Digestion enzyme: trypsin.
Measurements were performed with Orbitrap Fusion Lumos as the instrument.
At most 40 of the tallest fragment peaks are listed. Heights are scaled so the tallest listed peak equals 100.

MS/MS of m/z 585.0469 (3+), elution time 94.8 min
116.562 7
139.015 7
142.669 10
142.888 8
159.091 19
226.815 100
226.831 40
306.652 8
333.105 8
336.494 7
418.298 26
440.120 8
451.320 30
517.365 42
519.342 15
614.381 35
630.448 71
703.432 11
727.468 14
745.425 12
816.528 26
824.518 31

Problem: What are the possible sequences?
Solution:
* [+304.2071]-LVIWLPLYK[+304.2071] 99%

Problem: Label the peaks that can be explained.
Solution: 630.448 (b3), 517.365 (b2), 614.381 (y2), 824.518 (y4), 451.320 (y1), 816.528 (b4), 418.298 (b1), 159.091 (imm W), 727.468 (y3)